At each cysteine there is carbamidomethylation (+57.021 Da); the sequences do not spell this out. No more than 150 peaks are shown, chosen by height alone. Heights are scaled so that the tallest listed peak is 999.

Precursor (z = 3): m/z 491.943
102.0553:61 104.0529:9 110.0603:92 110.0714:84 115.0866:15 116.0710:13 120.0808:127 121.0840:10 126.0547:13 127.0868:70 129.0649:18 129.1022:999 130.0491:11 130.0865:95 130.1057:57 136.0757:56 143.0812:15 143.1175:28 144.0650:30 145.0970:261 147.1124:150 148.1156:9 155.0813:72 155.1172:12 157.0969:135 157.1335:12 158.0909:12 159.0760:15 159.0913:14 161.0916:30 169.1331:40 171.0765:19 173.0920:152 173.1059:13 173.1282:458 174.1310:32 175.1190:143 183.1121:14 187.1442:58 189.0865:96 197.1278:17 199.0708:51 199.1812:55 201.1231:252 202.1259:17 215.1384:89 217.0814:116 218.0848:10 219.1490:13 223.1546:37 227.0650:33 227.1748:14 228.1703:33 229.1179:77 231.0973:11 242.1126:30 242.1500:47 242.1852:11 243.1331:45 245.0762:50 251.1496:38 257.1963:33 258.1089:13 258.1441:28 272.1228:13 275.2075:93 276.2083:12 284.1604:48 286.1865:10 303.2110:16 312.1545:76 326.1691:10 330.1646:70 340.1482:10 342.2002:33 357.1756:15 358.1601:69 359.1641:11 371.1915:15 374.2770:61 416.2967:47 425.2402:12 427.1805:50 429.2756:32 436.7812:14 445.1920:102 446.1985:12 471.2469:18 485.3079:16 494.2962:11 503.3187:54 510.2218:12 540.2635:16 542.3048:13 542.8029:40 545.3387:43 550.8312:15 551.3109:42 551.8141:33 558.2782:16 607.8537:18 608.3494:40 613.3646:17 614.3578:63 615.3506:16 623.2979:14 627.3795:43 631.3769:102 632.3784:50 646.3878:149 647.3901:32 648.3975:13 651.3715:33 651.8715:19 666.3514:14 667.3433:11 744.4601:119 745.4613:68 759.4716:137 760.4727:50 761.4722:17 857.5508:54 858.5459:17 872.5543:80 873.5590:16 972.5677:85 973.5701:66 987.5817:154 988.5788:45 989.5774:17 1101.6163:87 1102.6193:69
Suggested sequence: ATSLEDLLQEVKK (99%)
PTMs: none
Molecular formula: C64H112N16O23
Theoretical neutral mass: 1472.8086 Da
Intensity explained: 47%
Backbone bonds with an ion: 11 of 12
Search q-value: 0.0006
Precursor neutral mass: 1472.807 Da
Termini: one end was not made by the enzyme
Residues the ladder does not order: A1-T2
Matched peaks: 147.1124 (y1); 275.2075 (y2); 374.2770 (y3); 503.3187 (y4); 631.3769 (y5); 744.4601 (y6); 857.5508 (y7); 429.2756 (y7 2+); 972.5677 (y8); 1101.6163 (y9); 551.3109 (y9 2+); 607.8537 (y10 2+); 651.3715 (y11 2+); 173.0920 (b2); 129.1022 (y1-H2O); 130.0865 (y1-NH3); 257.1963 (y2-H2O); 485.3079 (y4-H2O); 613.3646 (y5-H2O); 542.3048 (y9-H2O 2+); 542.8029 (y9-NH3 2+); 155.0813 (b2-H2O); 242.1126 (b3-H2O); 145.0970 (a2); 312.1545 (int(SLE-H2O)); 330.1646 (int(SLE)); 340.1482 (int(LED-H2O)); 342.2002 (int(DLL)); 357.1756 (int(QEV)); 358.1601 (int(LED)); 371.1915 (int(LQE)); 445.1920 (int(SLED)); 471.2469 (int(LEDL)); 102.0553 (imm E); 130.1057 (y1-H2O isotope); 148.1156 (y1 isotope); 276.2083 (y2 isotope); 359.1641 (int(LED) isotope); 446.1985 (int(SLED) isotope); 551.8141 (y9 2+ isotope); 632.3784 (y5 isotope); 651.8715 (y11 2+ isotope); 745.4613 (y6 isotope); 973.5701 (y8 isotope); 1102.6193 (y9 isotope)

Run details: The peptides result from digestion with trypsin. Mass spectrometer: Q Exactive.